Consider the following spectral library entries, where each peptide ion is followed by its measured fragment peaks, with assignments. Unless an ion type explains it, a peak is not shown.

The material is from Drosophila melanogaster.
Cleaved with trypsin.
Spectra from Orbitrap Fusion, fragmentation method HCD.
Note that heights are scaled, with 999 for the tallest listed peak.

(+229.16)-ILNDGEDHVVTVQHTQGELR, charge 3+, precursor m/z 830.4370
1366.743:97 y12
1267.673:430 y11
1250.654:50 y11-NH3
1168.605:411 y10
1151.579:46 y10-NH3
1123.556:97 b8
1067.558:183 y9
986.498:999 b7
968.489:298 y8
951.463:57 y8-NH3
871.471:151 b6
843.477:53 a6
840.431:244 y7
742.428:70 b5
703.372:239 y6
702.869:130 b11-H2O(2+)
685.407:300 b4
661.351:59 b10(2+)
611.816:169 b9(2+)
602.324:61 y5
570.380:138 b3
562.282:673 b8(2+)
553.277:51 b8-H2O(2+)
474.266:48 y4
456.337:124 b2
439.156:47 int(GEDH)
343.253:157 b1
315.259:73 a1
288.202:184 y2
230.170:266 whole tag
175.119:116 y1
How sure: 99%

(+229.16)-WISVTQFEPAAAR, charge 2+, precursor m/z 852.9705
1290.685:188 y12 iso1
1289.683:140 y12
1221.651:88 b8 iso1
1220.650:73 b8
1177.602:238 y11 iso1
1176.599:212 y11
1089.568:67 y10
990.499:122 y9
944.539:117 b6
816.481:90 b5
761.394:57 y7
715.433:141 b4
697.423:55 b4-H2O
616.365:220 b3
529.333:197 b2
501.338:76 a2
485.282:544 y5
468.256:134 y5-NH3
416.249:478 b1
388.254:217 a1
311.171:72 int(PAAA)
240.134:107 int(PAA)
230.170:999 whole tag
230.113:54 int(TQ)
175.119:279 y1
169.097:64 int(PA)
158.092:62 y1-NH3
120.081:82 imm F
How sure: 99%

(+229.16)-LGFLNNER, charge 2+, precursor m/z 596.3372
1017.560:53 b7
989.560:62 a7
888.513:149 b6
849.421:450 y7
792.399:55 y6
774.470:305 b5
660.428:258 b4
645.330:68 y5
632.432:82 a4
547.344:587 b3
532.247:64 y4
519.349:188 a3
515.220:100 y4-NH3
401.177:106 y3-NH3
400.275:220 b2
343.254:228 b1
315.259:198 a1
304.161:68 y2
230.170:999 whole tag
175.119:542 y1
158.092:104 y1-NH3
120.081:87 imm F
How sure: 99%

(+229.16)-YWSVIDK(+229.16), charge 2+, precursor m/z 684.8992
993.526:168 b6
976.569:181 y6
878.499:100 b5
850.504:15 a5
790.489:227 y5
765.415:215 b4
747.404:77 b4-H2O
737.420:79 a4
703.456:107 y4
675.896:22 prec-H2O(2+)
666.346:311 b3
648.336:55 b3-H2O
638.351:48 a3
604.388:246 y3
579.314:194 b2
551.319:89 a2
491.303:217 y2
393.234:519 b1
376.276:662 y1
365.239:274 a1
274.119:18 int(WS)
256.108:16 int(WS-H2O)
230.170:999 whole tag
159.092:40 imm W
How sure: 99%

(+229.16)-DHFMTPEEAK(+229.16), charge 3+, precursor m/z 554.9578
861.419:30 b5
843.408:45 b5-H2O
802.456:249 y5
760.370:109 b4
732.375:32 a4
705.403:210 y4
687.392:66 y4-H2O
629.328:320 b3
601.333:114 a3
576.359:365 y3
558.348:60 y3-H2O
482.258:999 b2
454.263:154 a2
447.315:381 y2
422.207:163 b5-H2O(2+)
401.731:128 y5(2+)
392.725:37 y5-H2O(2+)
380.688:49 b4(2+)
376.277:302 y1
356.147:74 int(PEE)
345.199:267 b1
328.152:23 int(TPE)
315.167:386 b3(2+)
241.633:187 b2(2+)
230.171:245 whole tag
227.104:204 int(PE)
199.109:235 int(TP)
120.081:573 imm F
How sure: 99%

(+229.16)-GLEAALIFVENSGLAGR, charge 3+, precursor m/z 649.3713
1050.539:241 y10 iso1
1049.536:226 y10
1045.631:47 b8 iso1
1044.628:42 b8
902.468:238 y9
897.560:253 b7
803.400:352 y8
786.368:54 y8-NH3
785.391:65 y8-H2O
784.476:907 b6
756.481:88 a6
674.357:260 y7
671.392:999 b5
657.329:53 y7-NH3
643.397:98 a5
600.355:394 b4
560.314:128 y6
529.317:161 b3
473.282:121 y5
400.275:39 b2
303.177:77 y3
286.150:40 y3-NH3
247.144:45 int(FV)
232.140:58 y2
230.170:46 whole tag
219.149:109 int(FV-CO)
175.119:97 y1
158.092:38 y1-NH3
120.081:318 imm F
How sure: 99%